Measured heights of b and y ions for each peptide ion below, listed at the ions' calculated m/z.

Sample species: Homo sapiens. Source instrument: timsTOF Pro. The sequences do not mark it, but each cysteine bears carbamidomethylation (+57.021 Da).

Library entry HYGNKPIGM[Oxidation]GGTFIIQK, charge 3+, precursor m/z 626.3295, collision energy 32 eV
275.171 / 981 <y2>, 301.130 / 562 <b2>, 405.716 / 943 <b7^2>, 505.771 / 724 <y9^2>, 507.745 / 1000 <b9^2>, 600.289 / 971 <b5>, 688.824 / 933 <b13^2>, 745.366 / 952 <b14^2>, 749.456 / 609 <y6>, 806.477 / 867 <y7>
870.461 / 791 <y16^2>, 1376.642 / 676 <b13>

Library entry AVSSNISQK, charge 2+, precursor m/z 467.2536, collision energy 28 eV
258.145 / 287 <b3>, 275.171 / 598 <y2>, 345.177 / 963 <b4>, 362.203 / 555 <y3>, 475.287 / 61 <y4>, 589.330 / 293 <y5>, 659.336 / 360 <b7>, 676.362 / 488 <y6>, 763.394 / 1000 <y7>, 862.463 / 524 <y8>

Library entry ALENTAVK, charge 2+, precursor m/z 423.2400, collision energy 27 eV
246.181 / 331 <y2>, 317.218 / 438 <y3>, 418.266 / 934 <y4>, 529.262 / 228 <b5>, 532.309 / 728 <y5>, 661.352 / 1000 <y6>, 774.436 / 559 <y7>

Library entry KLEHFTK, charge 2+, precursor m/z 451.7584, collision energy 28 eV
371.229 / 550 <b3>, 395.229 / 757 <y3>, 508.288 / 657 <b4>, 532.288 / 521 <y4>, 655.356 / 650 <b5>, 661.330 / 600 <y5>, 756.404 / 1000 <b6>, 774.414 / 557 <y6>

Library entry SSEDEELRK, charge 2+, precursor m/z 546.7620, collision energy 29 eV
545.341 / 1000 <y4>, 674.383 / 971 <y5>, 789.410 / 464 <y6>, 918.453 / 623 <y7>, 946.411 / 747 <b8>, 1005.485 / 457 <y8>

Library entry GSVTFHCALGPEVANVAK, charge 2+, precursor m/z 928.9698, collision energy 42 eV
317.218 / 456 <y3>, 431.261 / 1000 <y4>, 601.367 / 460 <y6>, 629.304 / 728 <b6>, 789.335 / 431 <b7>, 827.462 / 436 <y8>, 860.372 / 342 <b8>, 884.484 / 510 <y9>, 973.456 / 248 <b9>, 997.568 / 134 <y10>
1030.478 / 144 <b10>, 1068.605 / 119 <y11>, 1228.635 / 391 <y12>, 1256.573 / 332 <b12>, 1355.641 / 139 <b13>, 1512.763 / 465 <y14>

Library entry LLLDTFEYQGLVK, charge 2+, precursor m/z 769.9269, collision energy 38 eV
227.175 / 583 <b2>, 340.259 / 575 <b3>, 416.287 / 677 <y4>, 455.286 / 213 <b4>, 544.345 / 402 <y5>, 707.409 / 1000 <y6>, 836.451 / 567 <y7>, 983.520 / 708 <y8>, 1084.567 / 551 <y9>, 1199.594 / 339 <y10>
1312.678 / 339 <y11>, 1425.762 / 205 <y12>

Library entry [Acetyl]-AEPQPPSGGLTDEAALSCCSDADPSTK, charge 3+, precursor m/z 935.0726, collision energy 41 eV
432.245 / 1000 <y4>, 547.272 / 279 <y5>, 614.234 / 822 <y11^2>, 618.309 / 892 <y6>, 706.295 / 736 <y13^2>, 733.336 / 574 <y7>, 820.368 / 667 <y8>, 980.399 / 752 <y9>, 1140.430 / 566 <y10>, 1168.505 / 775 <y23^2>
1227.462 / 698 <y11>, 1281.060 / 644 <y25^2>, 1321.591 / 620 <b13>, 1340.546 / 582 <y12>, 1411.583 / 271 <y13>

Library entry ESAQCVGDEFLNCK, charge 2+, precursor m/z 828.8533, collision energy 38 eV
416.178 / 1000 <b4>, 534.270 / 387 <y4>, 675.277 / 773 <b6>, 681.339 / 687 <y5>, 925.408 / 567 <y7>, 982.430 / 287 <y8>, 1350.563 / 147 <b12>

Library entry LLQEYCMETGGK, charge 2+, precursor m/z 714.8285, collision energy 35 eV
261.156 / 612 <y3>, 355.234 / 467 <b3>, 362.203 / 704 <y4>, 484.277 / 678 <b4>, 491.246 / 520 <y5>, 622.286 / 829 <y6>, 782.317 / 1000 <y7>, 945.380 / 224 <y8>, 1074.423 / 395 <y9>, 1202.482 / 151 <y10>
1315.566 / 72 <y11>

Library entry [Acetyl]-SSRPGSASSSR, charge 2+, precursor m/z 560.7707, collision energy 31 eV
262.151 / 624 <y2>, 507.252 / 1000 <y5>, 594.284 / 599 <y6>, 651.306 / 426 <y7>, 685.326 / 370 <b7>, 748.358 / 617 <y8>, 859.390 / 494 <b9>